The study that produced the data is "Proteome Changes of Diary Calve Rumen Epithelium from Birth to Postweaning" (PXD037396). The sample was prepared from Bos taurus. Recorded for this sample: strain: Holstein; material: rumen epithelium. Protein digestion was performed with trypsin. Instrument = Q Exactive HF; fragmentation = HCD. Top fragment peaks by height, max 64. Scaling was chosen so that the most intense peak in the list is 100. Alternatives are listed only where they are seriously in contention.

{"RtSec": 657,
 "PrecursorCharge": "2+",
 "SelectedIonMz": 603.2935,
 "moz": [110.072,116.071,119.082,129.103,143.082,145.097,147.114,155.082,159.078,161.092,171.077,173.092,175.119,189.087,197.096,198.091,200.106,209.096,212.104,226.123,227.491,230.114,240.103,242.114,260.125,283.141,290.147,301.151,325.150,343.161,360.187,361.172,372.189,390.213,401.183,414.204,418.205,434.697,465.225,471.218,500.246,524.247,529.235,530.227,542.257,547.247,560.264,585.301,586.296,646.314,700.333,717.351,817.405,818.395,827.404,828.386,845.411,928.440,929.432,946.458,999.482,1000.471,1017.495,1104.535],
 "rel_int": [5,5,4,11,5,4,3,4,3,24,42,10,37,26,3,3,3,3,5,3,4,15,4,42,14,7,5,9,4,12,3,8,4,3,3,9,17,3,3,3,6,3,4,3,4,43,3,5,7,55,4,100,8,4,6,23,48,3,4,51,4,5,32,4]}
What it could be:
1. TSATQAVEQDR - 0.99
Formula: C47H80N16O21 | Theoretical neutral mass: 1204.5684 Da | Error: +3.4 ppm | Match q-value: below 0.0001 | Protein: Cornulin (CRNN, A0A3Q1M0A1) | Residues: 236-246
Peak annotations: {"y6": 717.351, "y5": 646.314, "y8": 946.458, "y7": 845.411, "y4": 547.247, "b2-H2O": 171.077, "b3-H2O": 242.114, "y1": 175.119, "y9": 1017.495, "b2": 189.087, "a2": 161.092, "y7-NH3": 828.386, "y3": 418.205, "int(TQ)": 230.114, "b3": 260.125, "b4-H2O": 343.161, "int(AT)": 173.092, "y7-H2O^2": 414.204, "int(ATQ)": 301.151, "b4": 361.172, "int(ATQ-H2O)": 283.141, "y7-H2O": 827.404, "y9-H2O^2": 500.246, "y2": 290.147, "int(TQ-H2O)": 212.104, "y9-NH3": 1000.471, "y10": 1104.535, "int(AT-CO)": 145.097, "int(AT-H2O)": 155.082, "b6-H2O": 542.257, "y4-H2O": 529.235, "y8-NH3": 929.432, "y6-NH3": 700.333, "int(ATQA)": 372.189, "y9-H2O": 999.482, "b6": 560.264, "b5-H2O": 471.218, "y8-H2O": 928.440, "int(SA)": 159.078, "y8-NH3^2": 465.225}